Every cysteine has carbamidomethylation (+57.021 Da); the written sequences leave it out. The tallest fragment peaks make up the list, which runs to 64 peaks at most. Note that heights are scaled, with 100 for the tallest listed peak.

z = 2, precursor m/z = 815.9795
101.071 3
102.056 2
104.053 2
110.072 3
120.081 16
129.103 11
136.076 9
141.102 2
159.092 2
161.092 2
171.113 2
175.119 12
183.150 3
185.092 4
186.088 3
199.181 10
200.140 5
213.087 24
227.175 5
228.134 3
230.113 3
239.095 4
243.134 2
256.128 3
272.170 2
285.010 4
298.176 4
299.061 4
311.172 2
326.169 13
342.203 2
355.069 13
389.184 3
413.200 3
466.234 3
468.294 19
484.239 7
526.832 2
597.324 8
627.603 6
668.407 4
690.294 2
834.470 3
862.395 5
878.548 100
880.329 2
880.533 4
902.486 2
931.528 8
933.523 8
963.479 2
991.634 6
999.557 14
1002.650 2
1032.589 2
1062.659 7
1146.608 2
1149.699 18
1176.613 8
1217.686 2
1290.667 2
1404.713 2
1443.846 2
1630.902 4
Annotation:
129.103  a2
175.119  y1
298.176  TVP internal
326.169  PDI internal
413.200  PDIS internal
468.294  y4
484.239  PDISA internal
597.324  PDISAL internal
668.407  y6
878.548  y8
991.634  y9
1062.659  y10
1149.699  y11
Likeliest peptide: GVPDISALPLTVPPVR - 0.90
PTMs: none
Chemical formula: C75H127N19O21
Theoretical neutral mass: 1629.9454 Da
Precursor mass error: -0.6 ppm
Backbone bonds with an ion: 7 of 15
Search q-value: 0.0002
Protein: Peroxin-7 (Tb03.28C22.1010, Q57W97)
Species: Trypanosoma brucei
Precursor neutral mass: 1629.944 Da
Order not fixed by the main ion series: G1-I5, P9-L10, T11-V12, P13-V15

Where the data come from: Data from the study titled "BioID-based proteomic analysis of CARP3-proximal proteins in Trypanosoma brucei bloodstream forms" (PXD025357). Source species: Trypanosoma brucei. Conditions of this sample: material: cells; time: bloodstream form. Enzyme used for proteolysis: trypsin. Instrument for these spectra: Q Exactive. The software merged each recognised isotope cluster into one peak at charge 1.